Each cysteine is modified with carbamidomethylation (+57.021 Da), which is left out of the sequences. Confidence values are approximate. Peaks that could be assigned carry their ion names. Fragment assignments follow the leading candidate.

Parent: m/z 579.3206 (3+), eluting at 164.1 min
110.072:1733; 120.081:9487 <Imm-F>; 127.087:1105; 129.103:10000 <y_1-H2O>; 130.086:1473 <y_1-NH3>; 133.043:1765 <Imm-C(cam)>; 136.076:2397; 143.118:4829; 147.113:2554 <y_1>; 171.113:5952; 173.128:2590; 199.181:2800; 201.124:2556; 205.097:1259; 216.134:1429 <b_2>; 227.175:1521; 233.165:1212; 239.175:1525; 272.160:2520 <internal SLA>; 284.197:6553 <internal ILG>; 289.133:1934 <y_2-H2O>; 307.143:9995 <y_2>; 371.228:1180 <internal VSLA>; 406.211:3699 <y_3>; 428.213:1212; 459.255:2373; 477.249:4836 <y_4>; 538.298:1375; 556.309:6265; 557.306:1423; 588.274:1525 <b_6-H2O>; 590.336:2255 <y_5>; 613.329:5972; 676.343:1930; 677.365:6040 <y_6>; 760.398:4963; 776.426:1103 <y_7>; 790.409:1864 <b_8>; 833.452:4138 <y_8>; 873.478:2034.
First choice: SKFGAN[+0.9840]AILGVSLAVCK
P(correct): 0.85
Could also be: SKFGANAILGVSLAVCK isolated at M+1 0.15
Molecular formula: C77H130N20O23S | Error: +3.5 ppm | Intensity explained: 57% | Precursor neutral mass: 1734.940 Da | Order not shown by the fragments: S1-K2, F3-I8

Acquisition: This sample is of Homo sapiens origin. Experimental condition: material: peripheral blood mononuclear cells; treatment: inflammatory stimulation; extract: cytoplasmic protein fraction; method: Q Exactive, shotgun LC-MS/MS. Digestion of the proteins employed trypsin. The fragments were produced by HCD.